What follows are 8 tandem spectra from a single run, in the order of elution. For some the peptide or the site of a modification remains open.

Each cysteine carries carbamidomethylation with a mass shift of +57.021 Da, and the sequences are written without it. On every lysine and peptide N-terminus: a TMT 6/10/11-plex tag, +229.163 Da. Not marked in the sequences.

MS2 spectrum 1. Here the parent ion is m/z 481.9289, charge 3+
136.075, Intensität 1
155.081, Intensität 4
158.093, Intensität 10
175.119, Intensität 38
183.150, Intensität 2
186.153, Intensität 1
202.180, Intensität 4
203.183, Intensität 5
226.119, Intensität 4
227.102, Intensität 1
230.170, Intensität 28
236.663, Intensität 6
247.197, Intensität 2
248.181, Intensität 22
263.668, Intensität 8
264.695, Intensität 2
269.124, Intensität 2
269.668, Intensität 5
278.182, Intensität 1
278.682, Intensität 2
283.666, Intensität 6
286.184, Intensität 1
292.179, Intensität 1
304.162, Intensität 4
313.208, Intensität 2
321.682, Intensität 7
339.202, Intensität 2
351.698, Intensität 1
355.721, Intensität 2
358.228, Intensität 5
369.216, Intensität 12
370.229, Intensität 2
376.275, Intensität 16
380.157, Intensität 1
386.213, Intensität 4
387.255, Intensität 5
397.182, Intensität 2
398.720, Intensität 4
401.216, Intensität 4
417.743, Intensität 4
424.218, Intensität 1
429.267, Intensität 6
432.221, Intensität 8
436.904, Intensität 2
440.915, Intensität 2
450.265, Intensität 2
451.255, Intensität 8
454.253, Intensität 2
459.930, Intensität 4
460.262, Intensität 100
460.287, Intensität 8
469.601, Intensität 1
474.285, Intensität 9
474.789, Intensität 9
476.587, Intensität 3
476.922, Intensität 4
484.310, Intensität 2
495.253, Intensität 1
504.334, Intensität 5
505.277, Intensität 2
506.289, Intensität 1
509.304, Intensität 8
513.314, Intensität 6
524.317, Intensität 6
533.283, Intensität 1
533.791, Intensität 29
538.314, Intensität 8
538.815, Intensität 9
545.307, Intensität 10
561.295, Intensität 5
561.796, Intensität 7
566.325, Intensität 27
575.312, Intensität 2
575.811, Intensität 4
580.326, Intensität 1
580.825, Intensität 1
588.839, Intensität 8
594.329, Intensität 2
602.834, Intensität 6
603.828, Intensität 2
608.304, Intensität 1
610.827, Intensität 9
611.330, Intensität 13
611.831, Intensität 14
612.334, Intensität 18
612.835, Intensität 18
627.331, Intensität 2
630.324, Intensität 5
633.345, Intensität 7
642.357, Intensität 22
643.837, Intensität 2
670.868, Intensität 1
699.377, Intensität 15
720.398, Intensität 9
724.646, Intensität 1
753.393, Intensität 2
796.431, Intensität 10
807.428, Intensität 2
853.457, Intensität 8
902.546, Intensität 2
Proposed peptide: M(+15.99)GRGPGPLQER selected as M+1 [confident, 99%]
Elemental formula: C57[13C]4H104N19[15N]O18S; Theoretical neutral mass: 1441.7663 Da; Share of listed intensity explained: 44%; Protein match: Matrin-3 (MATR3, P43243); Protein's organism: Homo sapiens
Annotated peaks:
* 460.262 = prec-CH4SO³⁺
* 175.119 = y1
* 533.791 = y10²⁺
* 230.170 = cleaved tag
* 642.357 = y5
* 699.377 = y6
* 158.093 = y1-NH3
* 796.431 = y7
* 545.307 = y4
* 853.457 = y8
* 432.221 = y3
* 321.682 = y5²⁺
* 561.796 = b9-NH3²⁺
* 630.324 = b4-NH3
* 398.720 = y7²⁺
* 401.216 = b6²⁺
* 304.162 = y2
* 339.202 = internal PLQ
* 505.277 = y9²⁺
* 370.229 = b2-CH4SO
* 506.289 = b8²⁺

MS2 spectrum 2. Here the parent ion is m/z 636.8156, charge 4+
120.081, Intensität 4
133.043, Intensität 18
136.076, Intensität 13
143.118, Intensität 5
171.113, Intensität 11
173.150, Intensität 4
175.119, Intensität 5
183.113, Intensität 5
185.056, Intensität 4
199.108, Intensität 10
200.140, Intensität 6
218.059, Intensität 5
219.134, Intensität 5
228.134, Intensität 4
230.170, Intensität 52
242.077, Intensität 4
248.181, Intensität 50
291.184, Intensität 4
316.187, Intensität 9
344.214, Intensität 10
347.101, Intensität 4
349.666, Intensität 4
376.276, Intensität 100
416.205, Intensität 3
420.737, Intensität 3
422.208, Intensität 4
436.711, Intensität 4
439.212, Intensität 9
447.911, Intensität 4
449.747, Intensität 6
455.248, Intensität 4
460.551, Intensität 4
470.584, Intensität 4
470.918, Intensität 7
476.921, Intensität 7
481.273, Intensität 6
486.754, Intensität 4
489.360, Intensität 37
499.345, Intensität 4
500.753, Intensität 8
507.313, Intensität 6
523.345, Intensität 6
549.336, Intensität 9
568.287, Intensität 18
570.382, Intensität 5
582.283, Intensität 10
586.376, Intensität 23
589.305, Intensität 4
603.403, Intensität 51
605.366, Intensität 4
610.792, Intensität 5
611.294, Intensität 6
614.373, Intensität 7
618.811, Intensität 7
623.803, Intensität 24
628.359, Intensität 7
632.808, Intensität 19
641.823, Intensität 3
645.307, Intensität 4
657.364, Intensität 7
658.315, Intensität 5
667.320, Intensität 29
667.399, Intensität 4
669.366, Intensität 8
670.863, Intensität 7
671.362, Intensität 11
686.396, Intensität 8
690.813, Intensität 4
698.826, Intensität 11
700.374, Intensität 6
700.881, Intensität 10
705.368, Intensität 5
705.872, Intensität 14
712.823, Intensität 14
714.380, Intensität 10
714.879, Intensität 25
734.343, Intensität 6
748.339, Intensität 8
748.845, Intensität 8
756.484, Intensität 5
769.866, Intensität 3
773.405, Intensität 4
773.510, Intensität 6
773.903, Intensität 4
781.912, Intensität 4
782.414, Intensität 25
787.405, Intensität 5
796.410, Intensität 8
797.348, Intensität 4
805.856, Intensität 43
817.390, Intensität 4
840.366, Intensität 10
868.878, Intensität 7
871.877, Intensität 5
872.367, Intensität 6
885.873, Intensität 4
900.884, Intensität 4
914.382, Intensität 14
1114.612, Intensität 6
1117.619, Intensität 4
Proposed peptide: YRHPGCYTCADCGLNLK selected as M+1 [confident, 99%]
Elemental formula: C103[13C]8H173N29[15N]2O31S3; Theoretical neutral mass: 2542.2285 Da; Share of listed intensity explained: 47%; Protein match: PDZ and LIM domain protein 2 (PDLIM2, Q96JY6); Protein's organism: Homo sapiens
Annotated peaks:
* 376.276 = y1
* 230.170 = cleaved tag
* 603.403 = y3
* 805.856 = b11²⁺
* 489.360 = y2
* 623.803 = b8-H2O²⁺
* 586.376 = y3-NH3
* 632.808 = b8²⁺
* 133.043 = immonium C(cam)
* 914.382 = b13²⁺
* 712.823 = b9²⁺
* 136.076 = immonium Y
* 582.283 = b7²⁺
* 549.336 = b2
* 686.396 = b3
* 748.845 = b10²⁺ 13C
* 748.339 = b10²⁺
* 500.753 = b6²⁺
* 669.366 = b3-NH3
* 773.510 = y5
* 756.484 = y5-NH3
* 797.348 = b11-NH3²⁺
* 347.101 = internal CAD
* 422.208 = b8³⁺
* 885.873 = b12²⁺
* 420.737 = b5²⁺

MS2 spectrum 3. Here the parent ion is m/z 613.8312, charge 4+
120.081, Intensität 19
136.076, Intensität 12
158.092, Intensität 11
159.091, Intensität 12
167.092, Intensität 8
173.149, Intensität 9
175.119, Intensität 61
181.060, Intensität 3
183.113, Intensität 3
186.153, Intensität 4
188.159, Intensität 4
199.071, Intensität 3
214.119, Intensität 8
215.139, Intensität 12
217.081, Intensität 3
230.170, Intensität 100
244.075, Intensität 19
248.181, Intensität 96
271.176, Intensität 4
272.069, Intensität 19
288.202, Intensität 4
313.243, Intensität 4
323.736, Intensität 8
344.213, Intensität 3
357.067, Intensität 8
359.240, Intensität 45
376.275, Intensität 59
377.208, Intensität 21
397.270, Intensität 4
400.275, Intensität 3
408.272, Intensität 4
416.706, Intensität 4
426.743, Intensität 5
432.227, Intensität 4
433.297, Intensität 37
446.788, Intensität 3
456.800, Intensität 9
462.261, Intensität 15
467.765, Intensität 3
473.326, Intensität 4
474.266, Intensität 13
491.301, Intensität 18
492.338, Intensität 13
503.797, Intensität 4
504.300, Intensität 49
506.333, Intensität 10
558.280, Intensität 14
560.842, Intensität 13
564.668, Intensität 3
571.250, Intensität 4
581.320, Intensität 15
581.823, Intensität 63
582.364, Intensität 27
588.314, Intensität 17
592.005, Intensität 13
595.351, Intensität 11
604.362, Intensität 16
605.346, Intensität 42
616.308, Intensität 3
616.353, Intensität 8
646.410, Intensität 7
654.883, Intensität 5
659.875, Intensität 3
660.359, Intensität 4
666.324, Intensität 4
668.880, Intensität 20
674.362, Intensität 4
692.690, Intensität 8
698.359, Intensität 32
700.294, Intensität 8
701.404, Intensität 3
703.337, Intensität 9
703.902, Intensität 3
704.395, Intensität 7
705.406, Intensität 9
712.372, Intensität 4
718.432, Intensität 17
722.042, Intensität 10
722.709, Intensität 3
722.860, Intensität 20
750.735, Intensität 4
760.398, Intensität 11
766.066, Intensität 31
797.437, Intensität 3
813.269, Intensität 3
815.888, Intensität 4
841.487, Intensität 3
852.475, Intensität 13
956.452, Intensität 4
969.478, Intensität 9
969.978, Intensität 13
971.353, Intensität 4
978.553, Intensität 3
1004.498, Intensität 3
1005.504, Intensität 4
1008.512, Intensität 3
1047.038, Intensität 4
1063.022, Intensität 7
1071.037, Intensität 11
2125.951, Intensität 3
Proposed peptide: SKFADLSEAANRN(+0.98)NDALR selected as M+1 [leaning, 80%]; alternatively SKFADLSEAANRNN(+0.98)DALR selected as M+1 [doubtful, 10%]
Protein match: Vimentin (VIM, P08670); Protein's organism: Homo sapiens
Annotated peaks (best match):
* 230.170 = cleaved tag
* 175.119 = y1
* 504.300 = b5²⁺
* 359.240 = y3
* 698.359 = b15³⁺
* 668.880 = b8²⁺
* 722.860 = y13²⁺
* 120.081 = immonium F
* 588.314 = y5
* 604.362 = b7²⁺
* 558.280 = y10²⁺
* 474.266 = y4
* 560.842 = b6²⁺
* 595.351 = b7-H2O²⁺
* 158.092 = y1-NH3
* 722.042 = b16³⁺
* 703.337 = y6
* 704.395 = b9²⁺
* 271.176 = y2-NH3
* 712.372 = y17³⁺
* 956.452 = y8-NH3
* 666.324 = y12²⁺
* 815.888 = y15²⁺
* 288.202 = y2
* 1047.038 = b15²⁺
* 660.359 = b8-NH3²⁺
* 659.875 = b8-H2O²⁺
* 446.788 = b4²⁺

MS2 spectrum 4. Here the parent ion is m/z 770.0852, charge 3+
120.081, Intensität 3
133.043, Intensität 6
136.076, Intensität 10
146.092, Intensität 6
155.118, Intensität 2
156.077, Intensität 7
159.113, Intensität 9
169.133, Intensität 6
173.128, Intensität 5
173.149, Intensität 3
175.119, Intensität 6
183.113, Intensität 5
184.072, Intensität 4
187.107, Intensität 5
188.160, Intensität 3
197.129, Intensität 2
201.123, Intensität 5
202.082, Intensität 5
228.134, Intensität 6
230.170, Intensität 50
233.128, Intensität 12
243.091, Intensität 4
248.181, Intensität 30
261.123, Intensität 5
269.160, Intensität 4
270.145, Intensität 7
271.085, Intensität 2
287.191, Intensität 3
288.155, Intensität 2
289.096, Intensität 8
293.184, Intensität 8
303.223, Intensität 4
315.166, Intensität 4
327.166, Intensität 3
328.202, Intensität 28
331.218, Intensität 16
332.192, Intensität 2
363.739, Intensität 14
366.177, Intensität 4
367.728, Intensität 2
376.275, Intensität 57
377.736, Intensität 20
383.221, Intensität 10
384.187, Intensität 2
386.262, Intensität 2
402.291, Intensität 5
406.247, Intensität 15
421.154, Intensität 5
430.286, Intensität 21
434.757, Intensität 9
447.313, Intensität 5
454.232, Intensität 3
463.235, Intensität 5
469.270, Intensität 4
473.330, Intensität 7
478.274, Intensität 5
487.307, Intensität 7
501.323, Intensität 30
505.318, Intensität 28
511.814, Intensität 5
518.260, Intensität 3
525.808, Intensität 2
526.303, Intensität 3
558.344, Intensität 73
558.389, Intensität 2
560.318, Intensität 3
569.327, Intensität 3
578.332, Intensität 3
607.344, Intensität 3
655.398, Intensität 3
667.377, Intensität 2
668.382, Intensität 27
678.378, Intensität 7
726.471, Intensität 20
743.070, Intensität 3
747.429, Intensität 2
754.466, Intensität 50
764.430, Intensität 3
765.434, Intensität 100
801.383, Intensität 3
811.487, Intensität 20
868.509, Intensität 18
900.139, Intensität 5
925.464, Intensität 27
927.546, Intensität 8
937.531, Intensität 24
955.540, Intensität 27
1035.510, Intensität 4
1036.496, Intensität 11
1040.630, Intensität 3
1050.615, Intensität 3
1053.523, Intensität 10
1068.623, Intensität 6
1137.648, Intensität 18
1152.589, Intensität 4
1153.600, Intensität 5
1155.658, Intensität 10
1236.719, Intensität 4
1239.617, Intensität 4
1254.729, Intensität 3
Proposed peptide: TVAGPVGGSLSVQCPYEK selected as M+1 [confident, 99%]
Elemental formula: C96[13C]8H169N23[15N]2O31S; Theoretical neutral mass: 2306.2346 Da; Share of listed intensity explained: 78%; Protein match: CMRF35-like molecule 8 (CD300A, Q9UGN4); Protein's organism: Homo sapiens
Annotated peaks:
* 765.434 = y4
* 558.344 = b4
* 376.275 = y1
* 230.170 = cleaved tag
* 754.466 = b6
* 501.323 = b3
* 505.318 = y2
* 925.464 = y5
* 668.382 = y3
* 955.540 = b9
* 937.531 = b9-H2O
* 430.286 = b2
* 811.487 = b7
* 726.471 = a6
* 868.509 = b8
* 1137.648 = b11-H2O
* 331.218 = b1
* 233.128 = internal PY-CO
* 1036.496 = y6-NH3
* 1053.523 = y6
* 136.076 = immonium Y
* 1155.658 = b11
* 383.221 = y4²⁺
* 159.113 = internal SV-CO
* 927.546 = a9
* 289.096 = internal QC
* 270.145 = internal SLS-H2O
* 473.330 = a3
* 487.307 = y2-H2O
* 228.134 = internal VQ
* 1068.623 = b10
* 133.043 = immonium C(cam)
* 169.133 = internal PV-CO
* 402.291 = a2
* 261.123 = internal PY
* 201.123 = internal SL
* 421.154 = internal CPY
* 183.113 = internal SL-H2O
* 463.235 = y5²⁺
* 173.128 = internal SL-CO
* 202.082 = internal GGS
* 1153.600 = y7 13C
* 187.107 = internal SV
* 1152.589 = y7
* 1239.617 = y8
* 315.166 = internal SVQ
* 1035.510 = y6-H2O
* 184.072 = internal GGS-H2O
* 303.223 = a1
* 1236.719 = b12-H2O
* 655.398 = b5
* 1254.729 = b12
* 518.260 = y6-H2O²⁺
* 1050.615 = b10-H2O
* 1040.630 = a10
* 454.232 = y5-H2O²⁺
* 288.155 = internal SLS
* 747.429 = y4-H2O
* 197.129 = internal PV

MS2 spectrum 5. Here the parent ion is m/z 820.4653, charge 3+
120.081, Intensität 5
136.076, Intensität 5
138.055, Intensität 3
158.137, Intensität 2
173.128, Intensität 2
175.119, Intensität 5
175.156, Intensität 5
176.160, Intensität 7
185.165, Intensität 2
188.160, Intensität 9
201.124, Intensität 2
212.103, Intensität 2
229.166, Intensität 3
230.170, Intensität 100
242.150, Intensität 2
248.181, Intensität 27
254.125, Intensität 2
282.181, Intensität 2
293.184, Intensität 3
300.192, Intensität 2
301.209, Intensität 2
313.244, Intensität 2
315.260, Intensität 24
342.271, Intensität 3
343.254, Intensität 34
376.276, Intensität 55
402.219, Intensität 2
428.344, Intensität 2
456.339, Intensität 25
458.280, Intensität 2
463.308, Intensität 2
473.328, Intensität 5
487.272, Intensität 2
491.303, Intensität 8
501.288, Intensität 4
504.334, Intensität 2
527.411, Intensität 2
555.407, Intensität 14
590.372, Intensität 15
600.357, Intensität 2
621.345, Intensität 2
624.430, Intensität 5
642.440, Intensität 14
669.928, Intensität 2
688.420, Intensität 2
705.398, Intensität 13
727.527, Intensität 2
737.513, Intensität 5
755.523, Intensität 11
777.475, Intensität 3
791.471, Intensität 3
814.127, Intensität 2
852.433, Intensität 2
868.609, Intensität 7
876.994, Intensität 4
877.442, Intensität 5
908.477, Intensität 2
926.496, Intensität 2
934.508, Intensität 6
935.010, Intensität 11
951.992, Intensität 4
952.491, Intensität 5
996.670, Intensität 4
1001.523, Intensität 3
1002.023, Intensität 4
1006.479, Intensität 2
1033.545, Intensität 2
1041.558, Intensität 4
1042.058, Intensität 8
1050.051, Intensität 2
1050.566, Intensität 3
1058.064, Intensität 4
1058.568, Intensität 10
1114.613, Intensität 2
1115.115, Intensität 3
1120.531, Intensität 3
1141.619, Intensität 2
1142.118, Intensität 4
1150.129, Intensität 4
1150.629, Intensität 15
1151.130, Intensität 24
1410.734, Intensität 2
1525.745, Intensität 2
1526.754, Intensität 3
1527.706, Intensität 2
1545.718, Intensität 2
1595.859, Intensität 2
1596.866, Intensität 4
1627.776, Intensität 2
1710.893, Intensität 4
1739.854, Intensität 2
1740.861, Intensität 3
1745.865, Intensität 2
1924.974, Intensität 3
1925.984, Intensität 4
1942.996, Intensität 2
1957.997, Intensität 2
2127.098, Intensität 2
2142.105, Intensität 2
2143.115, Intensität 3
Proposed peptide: ILVSLLQANRNEGDDVDK selected as M+2 [confident, 99%]
Elemental formula: C100[13C]8H183N27[15N]2O35; Theoretical neutral mass: 2456.3640 Da; Share of listed intensity explained: 64%; Protein match: Annexin A13 (ANXA13, P27216); Protein's organism: Homo sapiens
Annotated peaks:
* 230.170 = cleaved tag
* 376.276 = y1
* 343.254 = b1
* 456.339 = b2
* 315.260 = a1
* 590.372 = y3
* 555.407 = b3
* 642.440 = b4
* 705.398 = y4
* 755.523 = b5
* 935.010 = b15²⁺ 13C
* 1058.568 = y17²⁺ 13C
* 491.303 = y2
* 1042.058 = b17²⁺ 13C
* 868.609 = b6
* 934.508 = b15²⁺
* 737.513 = b5-H2O
* 952.491 = y15²⁺ 13C
* 624.430 = b4-H2O
* 877.442 = y6
* 876.994 = b14²⁺
* 1058.064 = y17²⁺
* 1002.023 = y16²⁺ 13C
* 1041.558 = b17²⁺
* 996.670 = b7
* 951.992 = y15²⁺
* 1120.531 = y8
* 1001.523 = y16²⁺
* 282.181 = internal LVS-H2O
* 201.124 = internal SL
* 814.127 = prec-NH3³⁺
* 173.128 = internal SL-CO
* 300.192 = internal LVS
* 908.477 = y14²⁺
* 428.344 = a2
* 727.527 = a5
* 527.411 = a3
* 242.150 = internal LQ

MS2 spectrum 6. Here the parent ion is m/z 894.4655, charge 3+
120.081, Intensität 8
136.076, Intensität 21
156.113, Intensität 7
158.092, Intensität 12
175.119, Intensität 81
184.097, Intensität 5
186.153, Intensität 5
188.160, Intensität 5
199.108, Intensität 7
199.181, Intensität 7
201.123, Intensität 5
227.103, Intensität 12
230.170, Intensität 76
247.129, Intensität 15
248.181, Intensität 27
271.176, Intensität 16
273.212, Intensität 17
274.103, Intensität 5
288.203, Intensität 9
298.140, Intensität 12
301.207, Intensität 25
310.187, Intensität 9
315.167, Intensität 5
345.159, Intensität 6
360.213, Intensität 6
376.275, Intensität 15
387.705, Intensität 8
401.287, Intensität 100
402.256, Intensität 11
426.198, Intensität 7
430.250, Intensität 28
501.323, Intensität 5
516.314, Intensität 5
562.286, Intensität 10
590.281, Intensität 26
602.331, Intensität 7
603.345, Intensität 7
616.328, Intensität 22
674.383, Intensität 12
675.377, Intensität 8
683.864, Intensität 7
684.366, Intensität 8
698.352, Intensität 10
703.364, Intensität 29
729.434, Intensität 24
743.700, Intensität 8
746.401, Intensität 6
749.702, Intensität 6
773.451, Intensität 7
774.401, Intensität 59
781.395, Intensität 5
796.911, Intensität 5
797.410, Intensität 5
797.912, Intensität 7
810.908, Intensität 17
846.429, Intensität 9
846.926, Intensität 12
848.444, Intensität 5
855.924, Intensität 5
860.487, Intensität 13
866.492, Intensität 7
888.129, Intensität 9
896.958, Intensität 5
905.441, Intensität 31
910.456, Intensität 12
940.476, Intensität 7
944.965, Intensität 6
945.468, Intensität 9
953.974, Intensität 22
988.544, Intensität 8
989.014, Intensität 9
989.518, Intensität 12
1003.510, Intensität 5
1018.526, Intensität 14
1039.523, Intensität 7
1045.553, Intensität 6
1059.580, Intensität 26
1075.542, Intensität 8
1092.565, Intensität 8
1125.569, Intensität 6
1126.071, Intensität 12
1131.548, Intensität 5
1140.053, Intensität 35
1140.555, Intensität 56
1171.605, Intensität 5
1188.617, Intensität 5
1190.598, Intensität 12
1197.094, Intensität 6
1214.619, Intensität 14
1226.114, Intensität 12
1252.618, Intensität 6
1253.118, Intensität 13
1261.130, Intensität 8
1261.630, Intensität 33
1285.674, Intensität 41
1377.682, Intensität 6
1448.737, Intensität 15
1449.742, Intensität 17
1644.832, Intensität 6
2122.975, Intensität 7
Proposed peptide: AECLAMLGRYPEAQSVASDILR selected as M+2 [confident, 99%]
Elemental formula: C112[13C]4H192N31[15N]O36S2; Theoretical neutral mass: 2678.3723 Da; Share of listed intensity explained: 75%; Protein match: DnaJ homolog subfamily C member 7 (DNAJC7, Q99615); Protein's organism: Homo sapiens
Annotated peaks:
* 401.287 = y3
* 175.119 = y1
* 230.170 = cleaved tag
* 774.401 = b5
* 1140.555 = b19²⁺ 13C
* 1285.674 = y12
* 1140.053 = b19²⁺
* 905.441 = b6
* 703.364 = b4
* 430.250 = b2
* 590.281 = b3
* 1059.580 = y10
* 301.207 = b1
* 616.328 = b9²⁺
* 953.974 = b15²⁺
* 136.076 = immonium Y
* 273.212 = a1
* 1449.742 = y13 13C
* 810.908 = b12²⁺
* 271.176 = y2-NH3
* 1448.737 = y13
* 1018.526 = b7
* 1214.619 = b9-NH3
* 860.487 = y8
* 1126.071 = y20²⁺ 13C
* 227.103 = internal PE
* 910.456 = b14²⁺
* 846.926 = b13²⁺ 13C
* 989.518 = y18²⁺ 13C
* 158.092 = y1-NH3
* 674.383 = y6
* 298.140 = internal PEA
* 402.256 = a2
* 562.286 = a3
* 888.129 = prec-NH3³⁺
* 846.429 = b13²⁺
* 288.203 = y2
* 989.014 = y18²⁺
* 945.468 = b15-H2O²⁺ 13C
* 988.544 = y9
* 1075.542 = b8
* 426.198 = internal PEAQ
* 603.345 = y5
* 199.108 = internal PE-CO
* 773.451 = y7
* 1125.569 = y20²⁺
* 345.159 = internal CLA
* 1644.832 = y15-NH3
* 746.401 = a5
* 1377.682 = b10-NH3
* 1045.553 = y19²⁺
* 944.965 = b15-H2O²⁺
* 1131.548 = b19-NH3²⁺
* 1188.617 = y11
* 315.167 = internal QSV
* 1003.510 = b16²⁺
* 1171.605 = y11-NH3
* 516.314 = y4
* 274.103 = internal ASD

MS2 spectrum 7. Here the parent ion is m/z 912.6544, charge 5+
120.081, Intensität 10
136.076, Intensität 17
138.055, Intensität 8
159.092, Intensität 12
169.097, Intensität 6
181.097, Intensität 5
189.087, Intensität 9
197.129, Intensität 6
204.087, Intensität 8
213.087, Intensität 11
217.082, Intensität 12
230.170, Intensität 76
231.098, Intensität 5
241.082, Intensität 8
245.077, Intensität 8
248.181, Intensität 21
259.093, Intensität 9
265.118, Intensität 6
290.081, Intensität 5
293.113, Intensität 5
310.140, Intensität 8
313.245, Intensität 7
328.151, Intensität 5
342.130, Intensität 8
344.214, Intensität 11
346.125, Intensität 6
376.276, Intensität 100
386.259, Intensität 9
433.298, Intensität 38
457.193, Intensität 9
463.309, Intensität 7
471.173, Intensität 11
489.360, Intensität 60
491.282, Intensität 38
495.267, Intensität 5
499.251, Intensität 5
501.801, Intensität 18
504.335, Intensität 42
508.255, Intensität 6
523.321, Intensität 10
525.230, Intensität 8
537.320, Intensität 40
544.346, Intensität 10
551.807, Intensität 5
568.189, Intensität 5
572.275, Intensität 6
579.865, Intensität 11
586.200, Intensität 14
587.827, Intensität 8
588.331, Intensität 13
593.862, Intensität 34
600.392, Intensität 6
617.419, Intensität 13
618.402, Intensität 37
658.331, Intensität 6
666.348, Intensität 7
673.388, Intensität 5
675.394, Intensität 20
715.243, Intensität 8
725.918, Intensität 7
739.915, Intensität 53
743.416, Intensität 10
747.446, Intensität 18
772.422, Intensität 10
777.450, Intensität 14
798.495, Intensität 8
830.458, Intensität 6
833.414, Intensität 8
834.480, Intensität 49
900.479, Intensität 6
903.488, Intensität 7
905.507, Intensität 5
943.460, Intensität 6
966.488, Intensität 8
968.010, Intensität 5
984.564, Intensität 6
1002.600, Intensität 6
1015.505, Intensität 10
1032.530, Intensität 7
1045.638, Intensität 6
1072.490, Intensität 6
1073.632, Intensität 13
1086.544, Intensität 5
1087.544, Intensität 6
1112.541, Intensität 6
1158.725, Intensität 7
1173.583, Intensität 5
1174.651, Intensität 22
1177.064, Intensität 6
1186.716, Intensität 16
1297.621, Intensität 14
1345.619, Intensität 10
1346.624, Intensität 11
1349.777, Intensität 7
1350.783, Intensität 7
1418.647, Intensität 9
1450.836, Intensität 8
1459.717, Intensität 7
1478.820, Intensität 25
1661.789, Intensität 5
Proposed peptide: RFEIINAIYEPTEEECEWKPDEEDEISEELK selected as M+2 [confident, 99%]
Elemental formula: C193[13C]12H313N42[15N]3O69S; Theoretical neutral mass: 4556.2401 Da; Share of listed intensity explained: 63%; Protein match: Nucleosome assembly protein 1-like 1 (NAP1L1, P55209); Protein's organism: Homo sapiens
Annotated peaks:
* 376.276 = y1
* 230.170 = cleaved tag
* 489.360 = y2
* 739.915 = b10²⁺
* 834.480 = y5
* 537.320 = b7²⁺
* 618.402 = y3
* 593.862 = b8²⁺
* 1478.820 = b10
* 675.394 = b9²⁺
* 501.801 = b6²⁺
* 747.446 = y4
* 136.076 = immonium Y
* 1186.716 = b8
* 586.200 = internal PDEED
* 1073.632 = b7
* 159.092 = immonium W
* 217.082 = internal SE
* 213.087 = internal PD
* 471.173 = internal PDEE
* 544.346 = internal WK
* 120.081 = immonium F
* 259.093 = internal EE
* 457.193 = internal EPTE
* 189.087 = internal SE-CO
* 342.130 = internal PDE
* 715.243 = internal PDEEDE
* 833.414 = internal CEWK
* 241.082 = internal EE-H2O
* 245.077 = internal DE
* 310.140 = internal EPT-H2O
* 1450.836 = a10
* 1032.530 = b15²⁺
* 1350.783 = b9 13C
* 1158.725 = a8
* 903.488 = b13²⁺
* 1349.777 = b9
* 1002.600 = b6
* 1045.638 = a7
* 830.458 = b12-NH3²⁺
* 265.118 = internal YE-CO
* 600.392 = y3-H2O
* 346.125 = internal SEE
* 1112.541 = b16²⁺
* 1177.064 = b17²⁺
* 328.151 = internal EPT
* 231.098 = internal TE
* 968.010 = b14²⁺
* 673.388 = internal EWK
* 1661.789 = y12
* 290.081 = internal EC
* 293.113 = internal YE

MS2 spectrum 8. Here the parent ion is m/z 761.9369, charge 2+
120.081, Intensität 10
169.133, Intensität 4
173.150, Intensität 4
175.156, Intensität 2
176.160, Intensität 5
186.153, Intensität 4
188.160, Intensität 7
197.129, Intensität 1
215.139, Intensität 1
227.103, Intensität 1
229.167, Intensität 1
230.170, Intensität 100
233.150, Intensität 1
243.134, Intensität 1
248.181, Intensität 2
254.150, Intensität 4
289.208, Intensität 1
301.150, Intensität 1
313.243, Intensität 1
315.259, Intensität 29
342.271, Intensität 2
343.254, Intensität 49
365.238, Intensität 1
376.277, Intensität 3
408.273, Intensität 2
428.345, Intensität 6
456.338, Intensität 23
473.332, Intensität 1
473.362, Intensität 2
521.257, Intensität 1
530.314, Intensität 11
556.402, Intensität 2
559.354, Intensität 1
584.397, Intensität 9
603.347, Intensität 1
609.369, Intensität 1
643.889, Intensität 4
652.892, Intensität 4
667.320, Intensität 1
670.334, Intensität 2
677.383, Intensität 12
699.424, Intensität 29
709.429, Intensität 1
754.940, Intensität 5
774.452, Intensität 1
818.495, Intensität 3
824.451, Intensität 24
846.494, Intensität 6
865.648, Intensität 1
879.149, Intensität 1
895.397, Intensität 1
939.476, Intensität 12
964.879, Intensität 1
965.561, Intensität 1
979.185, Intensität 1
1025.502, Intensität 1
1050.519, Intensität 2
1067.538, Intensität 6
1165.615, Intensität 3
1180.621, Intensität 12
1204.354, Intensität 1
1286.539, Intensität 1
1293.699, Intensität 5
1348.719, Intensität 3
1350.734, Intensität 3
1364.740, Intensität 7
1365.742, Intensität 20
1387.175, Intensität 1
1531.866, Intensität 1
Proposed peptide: LLQDFFN(-17.03)GK [leaning, 75%]
Annotated peaks:
* 230.170 = cleaved tag
* 343.254 = b1
* 315.259 = a1
* 699.424 = b4
* 824.451 = y5
* 456.338 = b2
* 939.476 = y6
* 677.383 = y4
* 1180.621 = y8
* 530.314 = y3
* 120.081 = immonium F
* 584.397 = b3
* 1067.538 = y7
* 428.345 = a2
* 846.494 = b5
* 818.495 = a5
* 376.277 = y1
* 556.402 = a3
* 1050.519 = y7-NH3

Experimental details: The sample originates from Homo sapiens. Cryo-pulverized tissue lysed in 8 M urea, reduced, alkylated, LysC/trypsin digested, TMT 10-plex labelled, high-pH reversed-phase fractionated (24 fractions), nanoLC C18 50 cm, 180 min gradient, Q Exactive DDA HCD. Sample details: material: lung tissue; clinical group: never-smoker lung adenocarcinoma without EGFR or ALK alteration; extract: tryptic peptides, high-pH reversed-phase fraction, global proteome; fraction: 1. Proteins were proteolysed with trypsin. The peptide ions were fragmented by HCD; the mass spectrometer was Q Exactive.